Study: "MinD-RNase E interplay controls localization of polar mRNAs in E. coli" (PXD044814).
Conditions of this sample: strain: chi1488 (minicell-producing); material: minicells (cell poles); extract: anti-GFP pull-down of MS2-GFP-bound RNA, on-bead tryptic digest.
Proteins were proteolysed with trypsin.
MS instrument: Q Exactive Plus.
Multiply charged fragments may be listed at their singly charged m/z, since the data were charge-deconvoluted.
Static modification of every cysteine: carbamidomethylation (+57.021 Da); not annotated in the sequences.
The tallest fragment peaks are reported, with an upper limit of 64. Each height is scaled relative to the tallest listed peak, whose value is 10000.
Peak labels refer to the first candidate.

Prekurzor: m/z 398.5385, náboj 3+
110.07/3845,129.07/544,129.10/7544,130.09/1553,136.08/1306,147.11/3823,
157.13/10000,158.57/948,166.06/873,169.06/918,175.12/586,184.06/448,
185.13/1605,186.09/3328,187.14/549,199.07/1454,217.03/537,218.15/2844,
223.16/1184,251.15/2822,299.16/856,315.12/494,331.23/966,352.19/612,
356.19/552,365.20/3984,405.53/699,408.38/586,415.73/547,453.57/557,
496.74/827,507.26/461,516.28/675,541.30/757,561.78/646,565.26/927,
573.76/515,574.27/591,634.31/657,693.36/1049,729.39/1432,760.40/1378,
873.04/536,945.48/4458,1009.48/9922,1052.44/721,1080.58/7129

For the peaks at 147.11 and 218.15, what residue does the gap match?
The two peaks differ by 71.04; this matches alanine (A), residue mass 71.04.

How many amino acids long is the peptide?
The peptide has 11 residues.

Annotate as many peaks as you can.
  129.10 y1-H2O
  130.09 y1-NH3
  147.11 y1
  157.13 a2
  185.13 b2
  218.15 y2
  561.78 y10^2
  693.36 y6
  760.40 y7-CH4SO
  945.48 y9-CH4SO
  1009.48 y9

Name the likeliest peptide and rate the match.
ALGQMKEM[Oxidation]AAK
Match probability: 0.98

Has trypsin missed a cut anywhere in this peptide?
1 left uncut: after K6.